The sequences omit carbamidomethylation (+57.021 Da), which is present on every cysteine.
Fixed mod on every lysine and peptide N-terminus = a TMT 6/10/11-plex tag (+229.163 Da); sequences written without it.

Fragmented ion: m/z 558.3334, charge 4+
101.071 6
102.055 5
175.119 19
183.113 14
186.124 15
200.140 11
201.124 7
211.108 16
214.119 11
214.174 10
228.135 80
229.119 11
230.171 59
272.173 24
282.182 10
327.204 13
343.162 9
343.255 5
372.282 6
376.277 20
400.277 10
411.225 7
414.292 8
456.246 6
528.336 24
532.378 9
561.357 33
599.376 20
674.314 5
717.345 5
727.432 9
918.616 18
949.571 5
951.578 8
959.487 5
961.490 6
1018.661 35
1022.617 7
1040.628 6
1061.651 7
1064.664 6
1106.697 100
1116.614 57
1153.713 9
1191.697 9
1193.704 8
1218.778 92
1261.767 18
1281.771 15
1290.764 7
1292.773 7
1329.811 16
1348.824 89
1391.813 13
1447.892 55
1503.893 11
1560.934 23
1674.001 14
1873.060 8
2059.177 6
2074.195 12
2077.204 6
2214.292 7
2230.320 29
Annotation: y1 +K 376.277 | y2 +R 532.378 | y7 1261.767 | y9 +LE 1503.893 | b1 +L 343.255 | b2 +A 414.292 | b3 +N 528.336 | b4 +A 599.376 | b5 +Q 727.432 | p 2230.320 | Imm-Q 101.071 | Imm-E 102.055 | cleaved tag 230.171
Proposed sequence: LANAQLEGAEKDRK 90%
Molecular formula: C88[13C]12H171N24[15N]3O29
Calculated monoisotopic mass: 2229.3050 Da
Matched intensity: 18%
Bond coverage: 8 of 13
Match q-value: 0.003
Protein: Protein Daple (CCDC88C, Q9P219)
Protein positions: 808-821

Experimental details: Biological source: Homo sapiens. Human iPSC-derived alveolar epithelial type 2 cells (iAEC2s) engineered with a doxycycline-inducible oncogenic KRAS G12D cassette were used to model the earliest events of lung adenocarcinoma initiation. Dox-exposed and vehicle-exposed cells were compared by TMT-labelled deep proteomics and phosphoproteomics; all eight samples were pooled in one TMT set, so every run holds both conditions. Recorded for this sample: strain: iPSC line with NKX2-1 GFP and SFTPC tdTomato reporters; material: iPSC-derived alveolar epithelial type 2 cells; genotype: doxycycline-inducible KRAS G12D in AAVS1; extract: whole proteome; tmt mix: doxycycline vs vehicle. Protease used: trypsin. The peptides were measured on Q Exactive HF-X. These are deconvoluted peaks, so an ion of higher charge, the precursor included, can appear at its 1+ m/z.